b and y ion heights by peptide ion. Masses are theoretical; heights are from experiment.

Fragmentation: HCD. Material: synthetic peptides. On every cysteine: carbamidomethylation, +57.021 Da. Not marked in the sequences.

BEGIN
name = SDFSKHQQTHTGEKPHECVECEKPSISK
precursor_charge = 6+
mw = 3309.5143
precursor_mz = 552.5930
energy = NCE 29
147.113,26 (y1)
203.066,100 (b2)
234.145,22 (y2)
266.160,24 (y5++)
330.208,4 (y6++)
347.229,3 (y3)
350.135,6 (b3)
351.664,5 (b6++)
415.693,3 (b7++)
433.202,6 (b11+++)
434.261,5 (y4)
474.745,17 (y8++)
489.227,5 (y12+++)
530.246,20 (b9++)
531.314,90 (y5)
565.262,4 (b5)
567.264,11 (y14+++)
598.776,19 (b10++)
609.962,9 (y15+++)
615.959,15 (b16+++)
649.300,28 (b11++)
668.815,10 (y11++)
671.984,28 (y17+++)
705.666,27 (y18+++)
712.317,7 (b18+++)
733.337,19 (y12++)
742.332,26 (b13++)
745.340,11 (b19+++)
751.353,5 (y19+++)
788.354,20 (b20+++)
841.697,5 (b21+++)
850.393,10 (y14++)
884.712,7 (b22+++)
END

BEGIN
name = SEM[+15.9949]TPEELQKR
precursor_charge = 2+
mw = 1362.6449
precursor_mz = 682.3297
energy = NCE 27
175.119,9 (y1)
217.082,6 (b2)
303.214,4 (y2)
364.117,17 (b3)
431.272,6 (y3)
450.251,11 (y7++)
465.165,18 (b4)
500.775,4 (y8++)
544.357,6 (y4)
574.292,41 (y9++)
638.814,5 (y10++)
802.442,2 (y6)
899.495,100 (y7)
1000.542,25 (y8)
1147.578,6 (y9)
END

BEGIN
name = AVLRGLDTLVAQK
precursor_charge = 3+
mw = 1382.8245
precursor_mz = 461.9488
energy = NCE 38
147.113,46 (y1)
171.113,38 (b2)
249.163,25 (b5++)
275.171,28 (y2)
284.197,4 (b3)
346.208,83 (y3)
440.298,8 (b4)
445.277,80 (y4)
497.319,6 (b5)
558.361,17 (y5)
607.367,21 (y11++)
610.404,11 (b6)
656.901,3 (y12++)
659.409,11 (y6)
725.430,100 (b7)
774.436,4 (y7)
826.478,43 (b8)
939.562,27 (b9)
1038.631,4 (b10)
END

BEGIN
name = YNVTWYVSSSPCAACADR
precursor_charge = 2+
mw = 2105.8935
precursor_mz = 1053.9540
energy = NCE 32
175.119,27 (y1)
278.114,65 (b2)
290.146,3 (y2)
361.183,4 (y3)
377.182,18 (b3)
478.230,14 (b4)
521.214,8 (y4)
592.251,8 (y5)
663.288,7 (y6)
664.309,11 (b5)
823.319,2 (y7)
827.372,6 (b6)
920.371,64 (y8)
926.441,3 (b7)
1007.403,28 (y9)
1013.473,1 (b8)
1094.435,35 (y10)
1181.467,100 (y11)
1280.536,61 (y12)
1443.599,60 (y13)
1444.620,36 (b12)
1629.678,19 (y14)
1730.726,12 (y15)
END

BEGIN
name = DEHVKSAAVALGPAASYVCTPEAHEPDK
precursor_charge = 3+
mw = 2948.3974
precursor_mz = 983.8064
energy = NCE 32
147.113,23 (y1)
359.193,67 (y3)
382.136,85 (b3)
481.204,48 (b4)
504.759,53 (b10++)
625.294,26 (y5)
673.857,26 (b14++)
696.331,41 (y6)
838.405,59 (b8)
922.427,90 (y8)
937.474,53 (b9)
1008.511,79 (b10)
1023.474,44 (y9)
1121.595,83 (b11)
1178.616,68 (b12)
1183.505,100 (y10)
1282.573,79 (y11)
1532.669,53 (y13)
END

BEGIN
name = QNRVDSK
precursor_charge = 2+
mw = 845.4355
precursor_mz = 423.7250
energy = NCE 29
147.113,36 (y1)
234.145,94 (y2)
243.109,3 (b2)
350.672,3 (b6++)
399.210,4 (b3)
613.305,100 (b5)
700.337,11 (b6)
END

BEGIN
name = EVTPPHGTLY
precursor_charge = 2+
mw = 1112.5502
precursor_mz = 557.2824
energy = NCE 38
182.081,75 (y1)
229.118,33 (b2)
295.165,12 (y2)
330.166,2 (b3)
392.703,4 (y7++)
427.219,2 (b4)
590.293,29 (y5)
687.346,36 (y6)
718.352,1 (b7)
784.399,100 (y7)
819.400,2 (b8)
885.446,15 (y8)
END

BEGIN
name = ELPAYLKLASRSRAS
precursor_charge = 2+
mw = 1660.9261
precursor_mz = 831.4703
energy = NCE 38
243.134,18 (b2)
333.188,8 (y3)
340.187,11 (b3)
411.224,13 (b4)
420.220,11 (y4)
544.830,7 (y10++)
574.287,9 (b5)
626.362,13 (y11++)
710.407,100 (y13++)
743.430,10 (b13++)
766.949,24 (y14++)
778.949,13 (b14++)
847.474,11 (y8)
975.569,18 (y9)
1088.653,8 (y10)
1419.807,7 (y13)
END

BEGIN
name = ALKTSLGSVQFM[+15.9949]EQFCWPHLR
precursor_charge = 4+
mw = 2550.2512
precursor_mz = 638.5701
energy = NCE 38
175.119,29 (y1)
185.128,10 (b2)
261.661,6 (y4++)
288.203,11 (y2)
313.223,2 (b3)
414.271,4 (b4)
425.262,13 (y3)
434.716,3 (y6++)
501.303,4 (b5)
508.250,3 (y7++)
522.315,100 (y4)
614.387,2 (b6)
671.409,5 (b7)
708.394,27 (y5)
758.441,15 (b8)
783.853,2 (y11++)
857.509,5 (b9)
868.425,26 (y6)
922.440,2 (b16++)
985.568,3 (b10)
1015.479,20 (b17++)
1015.493,20 (y7)
1143.552,8 (y8)
1272.594,8 (y9)
END